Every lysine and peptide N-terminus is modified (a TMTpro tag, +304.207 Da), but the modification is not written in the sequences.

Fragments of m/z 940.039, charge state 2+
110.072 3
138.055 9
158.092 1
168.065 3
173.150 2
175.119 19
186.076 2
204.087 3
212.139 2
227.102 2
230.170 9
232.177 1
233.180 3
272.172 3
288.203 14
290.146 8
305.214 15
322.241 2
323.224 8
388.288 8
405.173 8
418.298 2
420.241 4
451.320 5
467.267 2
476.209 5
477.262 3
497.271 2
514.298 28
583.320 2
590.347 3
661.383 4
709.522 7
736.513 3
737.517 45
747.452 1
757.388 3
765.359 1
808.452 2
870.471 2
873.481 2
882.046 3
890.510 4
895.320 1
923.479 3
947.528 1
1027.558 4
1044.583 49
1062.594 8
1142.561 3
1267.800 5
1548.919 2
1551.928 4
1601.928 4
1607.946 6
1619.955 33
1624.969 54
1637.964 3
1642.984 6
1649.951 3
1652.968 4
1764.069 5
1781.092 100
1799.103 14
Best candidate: KPGPPLS(+79.97)PEIR, probability 99%
Modifications: phosphorylation on S7
Theoretical neutral mass: 1878.0625 Da
Matched intensity: 35%
Bonds covered: 4 of 10
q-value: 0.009
Species: Homo sapiens
Observed mass: 1878.063 Da
Residues whose order the peaks leave open: P2-S7, P8-E9
Assignments:
175.119,y1
288.203,y2
514.298,y4
1142.561,y10
737.517,b1
158.092,y1-NH3
497.271,y4-NH3
583.320,y5-H3PO4
890.510,y8-H3PO4
947.528,y9-H3PO4
1044.583,y10-H3PO4
1267.800,b7-H3PO4
747.452,b9-H3PO4^2
709.522,a1
305.214,whole tag

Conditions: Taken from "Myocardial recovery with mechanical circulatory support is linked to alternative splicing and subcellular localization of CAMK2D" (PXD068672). organism=Homo sapiens. Sample conditions: material: left ventricular myocardium. Digestion of the proteins employed trypsin. Spectra from Q Exactive HF-X. Charge deconvolution was applied to those fragments whose charge was readable.